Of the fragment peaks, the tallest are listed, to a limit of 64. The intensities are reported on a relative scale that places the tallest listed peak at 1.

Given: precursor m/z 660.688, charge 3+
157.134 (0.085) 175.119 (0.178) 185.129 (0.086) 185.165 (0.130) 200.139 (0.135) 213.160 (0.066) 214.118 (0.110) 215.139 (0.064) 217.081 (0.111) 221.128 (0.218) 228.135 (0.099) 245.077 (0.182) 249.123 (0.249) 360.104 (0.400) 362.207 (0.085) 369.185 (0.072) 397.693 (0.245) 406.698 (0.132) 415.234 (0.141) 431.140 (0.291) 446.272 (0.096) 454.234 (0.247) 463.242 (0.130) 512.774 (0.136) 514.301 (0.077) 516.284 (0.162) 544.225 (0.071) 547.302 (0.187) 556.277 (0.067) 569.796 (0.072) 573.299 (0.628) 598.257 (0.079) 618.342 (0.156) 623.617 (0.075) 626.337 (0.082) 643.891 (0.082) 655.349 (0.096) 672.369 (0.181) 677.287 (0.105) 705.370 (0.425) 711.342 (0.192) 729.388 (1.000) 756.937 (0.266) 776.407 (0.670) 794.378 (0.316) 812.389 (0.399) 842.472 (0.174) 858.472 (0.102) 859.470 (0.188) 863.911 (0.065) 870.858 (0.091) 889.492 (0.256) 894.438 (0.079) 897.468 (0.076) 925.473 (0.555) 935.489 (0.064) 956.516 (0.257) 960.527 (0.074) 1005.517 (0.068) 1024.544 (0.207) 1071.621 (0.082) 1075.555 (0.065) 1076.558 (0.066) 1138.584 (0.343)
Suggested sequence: RPDGDGITLVNIGVGPSNAK
Match probability: 0.99
Next best: n/a
Mods: none
Matched intensity: 51%
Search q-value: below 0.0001
Protein's organism: Paracoccus denitrificans
Residues whose order the peaks leave open: R1-D3, G4-G6, G15-K20
Identified fragments:
185.165  internal LV-28
200.139  y(2)-18
213.160  internal LV
214.118  internal VN
215.139  internal IT
228.135  internal NI
369.185  b(3)
397.693  b(8)-18^2+
406.698  b(8)^2+
454.234  b(9)-18^2+
463.242  b(9)^2+
512.774  b(10)^2+
556.277  y(6)-17
569.796  b(11)^2+
573.299  y(6)
598.257  b(6)
626.337  b(12)^2+
672.369  y(7)
711.342  b(7)
729.388  y(8)
794.378  b(8)-18
812.389  b(8)
842.472  y(9)
925.473  b(9)
956.516  y(10)
1024.544  b(10)
1138.584  b(11)

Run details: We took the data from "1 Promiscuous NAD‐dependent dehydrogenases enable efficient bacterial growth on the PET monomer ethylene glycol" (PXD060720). The sample derives from Paracoccus denitrificans SD1. Recorded for this sample: material: cells. For digestion, trypsin was used. Instrument: Orbitrap Exploris 480 (fragmentation by HCD).